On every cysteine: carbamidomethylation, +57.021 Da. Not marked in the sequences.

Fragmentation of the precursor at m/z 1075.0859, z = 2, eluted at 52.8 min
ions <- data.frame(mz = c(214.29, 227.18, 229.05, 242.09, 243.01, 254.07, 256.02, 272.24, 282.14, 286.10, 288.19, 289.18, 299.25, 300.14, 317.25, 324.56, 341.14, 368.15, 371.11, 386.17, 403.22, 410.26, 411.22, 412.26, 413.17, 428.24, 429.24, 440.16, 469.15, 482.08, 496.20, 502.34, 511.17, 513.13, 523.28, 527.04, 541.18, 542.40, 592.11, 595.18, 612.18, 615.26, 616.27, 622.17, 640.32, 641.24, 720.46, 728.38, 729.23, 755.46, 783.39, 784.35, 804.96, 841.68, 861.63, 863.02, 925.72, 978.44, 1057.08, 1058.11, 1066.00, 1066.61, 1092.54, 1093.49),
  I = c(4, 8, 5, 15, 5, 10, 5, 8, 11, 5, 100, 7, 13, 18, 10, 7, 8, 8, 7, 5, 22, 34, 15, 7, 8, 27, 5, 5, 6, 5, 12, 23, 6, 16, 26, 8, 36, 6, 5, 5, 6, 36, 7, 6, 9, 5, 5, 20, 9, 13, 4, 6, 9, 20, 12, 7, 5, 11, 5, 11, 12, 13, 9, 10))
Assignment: EGIQLVSGGTDNHLILVDLR
Match probability: 99%
Competing matches: none in contention
Modifications: none | Theoretical neutral mass: 2148.1539 Da | Share of listed intensity explained: 62% | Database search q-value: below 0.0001 | Observed mass: 2148.157 Da
Peak annotations: 288.19 -> y2; 403.22 -> y3; 502.34 -> y4; 615.26 -> y5; 728.38 -> y6; 841.68 -> y7; 978.44 -> y8; 1092.54 -> y9; 755.46 -> y14++; 804.96 -> y15++; 861.63 -> y16++; 300.14 -> b3; 428.24 -> b4; 541.18 -> b5; 640.32 -> b6; 784.35 -> b8; 386.17 -> y3-NH3; 282.14 -> b3-H2O; 410.26 -> b4-H2O; 523.28 -> b5-H2O; 272.24 -> a3; 1066.00 -> prec-H2O++; 429.24 -> b4 iso1; 616.27 -> y5 iso1; 729.23 -> y6 iso1

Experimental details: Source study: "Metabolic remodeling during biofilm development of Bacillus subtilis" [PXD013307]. Organism: Bacillus subtilis subsp. subtilis NCIB 3610 = ATCC 6051 = DSM 10. Conditions of this sample: strain: NCIB 3610; material: pellicle biofilm cells; time: 32 h. Digestion enzyme: trypsin. Fragmentation by HCD. Fragment m/z values are accurate only to about 0.5.